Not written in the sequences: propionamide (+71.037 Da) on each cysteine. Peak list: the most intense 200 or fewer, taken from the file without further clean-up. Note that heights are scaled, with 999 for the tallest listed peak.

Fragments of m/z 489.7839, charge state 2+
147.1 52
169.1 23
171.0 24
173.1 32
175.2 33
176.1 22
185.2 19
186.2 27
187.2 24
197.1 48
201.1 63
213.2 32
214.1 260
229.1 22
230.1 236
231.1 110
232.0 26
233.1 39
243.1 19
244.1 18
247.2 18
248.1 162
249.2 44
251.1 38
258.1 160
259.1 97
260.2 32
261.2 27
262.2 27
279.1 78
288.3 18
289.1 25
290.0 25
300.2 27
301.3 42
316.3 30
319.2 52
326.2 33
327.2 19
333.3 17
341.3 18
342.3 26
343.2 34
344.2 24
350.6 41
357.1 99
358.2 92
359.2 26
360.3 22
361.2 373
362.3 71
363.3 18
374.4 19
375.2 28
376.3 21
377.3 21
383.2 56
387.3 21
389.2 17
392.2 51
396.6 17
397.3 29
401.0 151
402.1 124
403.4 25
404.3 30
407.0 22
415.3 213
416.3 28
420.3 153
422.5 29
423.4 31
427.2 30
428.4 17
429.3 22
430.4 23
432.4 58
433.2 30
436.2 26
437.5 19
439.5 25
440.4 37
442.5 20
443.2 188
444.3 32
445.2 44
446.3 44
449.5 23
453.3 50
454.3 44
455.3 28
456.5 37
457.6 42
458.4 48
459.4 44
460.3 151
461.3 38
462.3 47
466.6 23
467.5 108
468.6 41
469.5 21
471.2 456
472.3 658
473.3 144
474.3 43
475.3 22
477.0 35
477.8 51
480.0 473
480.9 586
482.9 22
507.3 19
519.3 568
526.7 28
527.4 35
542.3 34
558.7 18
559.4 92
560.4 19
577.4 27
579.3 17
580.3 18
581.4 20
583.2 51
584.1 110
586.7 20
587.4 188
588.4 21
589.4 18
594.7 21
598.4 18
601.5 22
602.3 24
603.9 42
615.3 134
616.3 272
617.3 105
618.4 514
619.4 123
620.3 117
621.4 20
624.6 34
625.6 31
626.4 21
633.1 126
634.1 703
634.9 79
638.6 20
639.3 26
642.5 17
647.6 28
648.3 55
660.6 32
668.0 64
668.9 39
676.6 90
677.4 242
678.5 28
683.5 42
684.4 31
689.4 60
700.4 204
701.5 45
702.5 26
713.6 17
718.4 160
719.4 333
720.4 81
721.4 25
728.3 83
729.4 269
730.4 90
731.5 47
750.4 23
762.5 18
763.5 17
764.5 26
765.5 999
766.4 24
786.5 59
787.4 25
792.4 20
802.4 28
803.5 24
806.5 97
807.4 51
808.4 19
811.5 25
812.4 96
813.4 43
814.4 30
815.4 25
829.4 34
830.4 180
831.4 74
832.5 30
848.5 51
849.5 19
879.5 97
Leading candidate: VNFVVTATK, high
PTMs: none | Chemical formula: C45H75N11O13 | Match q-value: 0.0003 | From protein: Alanine--tRNA ligase (alaS, Q18BE7) | Protein's organism: Clostridioides difficile | Observed mass: 977.553 Da | Residues the ladder does not order: none
Ions assigned: 147.1 -> y1; 248.1 -> y2; 319.2 -> y3; 420.3 -> y4; 519.3 -> y5; 618.4 -> y6; 765.5 -> y7; 879.5 -> y8; 214.1 -> b2; 361.2 -> b3; 460.3 -> b4; 559.4 -> b5; 197.1 -> b2-NH3; 343.2 -> b3-H2O; 443.2 -> b4-NH3; 542.3 -> b5-NH3; 186.2 -> a2; 480.9 -> parent-H2O(2+); 362.3 -> b3 iso1; 444.3 -> b4-NH3 iso1; 461.3 -> b4 iso1; 560.4 -> b5 iso1; 619.4 -> y6 iso1; 766.4 -> y7 iso1

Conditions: The origin of the sample is Clostridioides difficile 630. Recorded for this sample: strain: 630Δerm; material: cells; extract: cytosolic protein fraction; medium: brain heart infusion (BHI) complex medium; time: late exponential phase; internal standard: 15N-labelled cells grown on 15N-CDCM. Protease for the digest: trypsin. Spectra from LTQ Orbitrap Velos, fragmentation method CID. Fragments were measured at unit resolution, so match them within 0.5 m/z.